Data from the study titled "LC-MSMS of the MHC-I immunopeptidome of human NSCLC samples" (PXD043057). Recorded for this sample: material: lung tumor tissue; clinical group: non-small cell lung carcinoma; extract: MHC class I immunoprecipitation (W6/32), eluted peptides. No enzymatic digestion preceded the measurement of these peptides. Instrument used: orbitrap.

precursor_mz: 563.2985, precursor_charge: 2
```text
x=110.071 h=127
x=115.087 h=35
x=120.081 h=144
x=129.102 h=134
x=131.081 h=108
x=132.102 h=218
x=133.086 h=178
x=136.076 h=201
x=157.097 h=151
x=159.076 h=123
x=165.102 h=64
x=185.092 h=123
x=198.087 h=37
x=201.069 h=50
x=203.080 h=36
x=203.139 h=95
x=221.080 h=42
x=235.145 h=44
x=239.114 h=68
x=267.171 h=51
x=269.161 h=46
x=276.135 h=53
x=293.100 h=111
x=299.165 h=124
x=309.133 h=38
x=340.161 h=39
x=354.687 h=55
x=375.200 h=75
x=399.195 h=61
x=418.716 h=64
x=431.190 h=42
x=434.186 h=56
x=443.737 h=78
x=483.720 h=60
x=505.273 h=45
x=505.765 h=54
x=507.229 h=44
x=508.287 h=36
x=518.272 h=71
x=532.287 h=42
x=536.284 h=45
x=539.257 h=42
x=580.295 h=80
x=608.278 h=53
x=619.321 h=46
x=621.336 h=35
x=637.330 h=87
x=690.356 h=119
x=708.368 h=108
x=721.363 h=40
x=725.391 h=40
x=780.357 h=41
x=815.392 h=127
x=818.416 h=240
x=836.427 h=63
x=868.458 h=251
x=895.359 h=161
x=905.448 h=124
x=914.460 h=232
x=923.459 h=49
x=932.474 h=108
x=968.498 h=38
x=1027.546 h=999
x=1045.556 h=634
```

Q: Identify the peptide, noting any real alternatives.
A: SPITHTAQSAL (confidence 99%)

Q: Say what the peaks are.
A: imm(H) at 110.071; y1 at 132.102; a2 at 157.097; b2 at 185.092; y2 at 203.139; internal-THT at 340.161; b7²⁺ at 354.687; b8²⁺ at 418.716; a5 at 508.287; b5-H2O at 518.272; b5 at 536.284; b6-H2O at 619.321; internal-PITHTA at 621.336; b6 at 637.330; b7-H2O at 690.356; b7 at 708.368; b8-H2O at 818.416; b8 at 836.427; b9-H2O at 905.448; b9 at 923.459

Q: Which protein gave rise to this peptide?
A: Neuron navigator 1 (NAV1, Q8NEY1), residues 541 to 551.

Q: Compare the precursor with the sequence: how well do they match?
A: -0.1 ppm, based on a calculated m/z of 563.2986.